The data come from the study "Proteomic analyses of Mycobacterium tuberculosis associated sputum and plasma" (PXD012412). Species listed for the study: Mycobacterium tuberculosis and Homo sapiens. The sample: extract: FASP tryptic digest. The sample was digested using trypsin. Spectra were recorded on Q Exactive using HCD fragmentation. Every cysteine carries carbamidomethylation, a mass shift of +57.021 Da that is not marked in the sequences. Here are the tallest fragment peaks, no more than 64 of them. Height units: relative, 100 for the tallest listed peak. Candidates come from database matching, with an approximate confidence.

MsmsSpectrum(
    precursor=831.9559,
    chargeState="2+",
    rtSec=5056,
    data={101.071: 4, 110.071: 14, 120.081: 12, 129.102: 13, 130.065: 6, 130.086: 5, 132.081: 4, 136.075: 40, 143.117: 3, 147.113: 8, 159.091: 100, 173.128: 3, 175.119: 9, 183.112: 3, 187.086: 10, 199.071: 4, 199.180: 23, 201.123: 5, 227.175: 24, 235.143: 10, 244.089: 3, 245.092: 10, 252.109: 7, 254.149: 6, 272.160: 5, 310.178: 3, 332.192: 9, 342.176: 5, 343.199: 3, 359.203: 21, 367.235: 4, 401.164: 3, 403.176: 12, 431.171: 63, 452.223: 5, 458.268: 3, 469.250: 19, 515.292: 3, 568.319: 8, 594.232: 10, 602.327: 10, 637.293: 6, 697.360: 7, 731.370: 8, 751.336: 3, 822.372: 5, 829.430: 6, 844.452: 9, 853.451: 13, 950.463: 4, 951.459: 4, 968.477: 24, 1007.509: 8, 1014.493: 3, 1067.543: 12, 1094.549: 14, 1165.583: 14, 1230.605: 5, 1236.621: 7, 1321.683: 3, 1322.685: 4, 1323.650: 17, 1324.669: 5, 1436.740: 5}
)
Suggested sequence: LLIYAASSLQ(deam)SGVPSR
Estimated probability: 0.99
PTMs: deamidation on Q10
Calculated mass: 1661.8988 Da
Explained intensity: 26%
Bond coverage: 9 of 15
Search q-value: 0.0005
Residues whose order the peaks leave open: Y4-S8, P14-S15
Annotated peaks: 175.119 = y1 | 359.203 = y3 | 458.268 = y4 | 515.292 = y5 | 602.327 = y6 | 731.370 = y7 | 844.452 = y8 | 1323.650 = y13 | 1436.740 = y14 | 227.175 = b2 | 342.176 = y3-NH3 | 199.180 = a2 | 254.149 = int(GVP) | 136.075 = immonium Y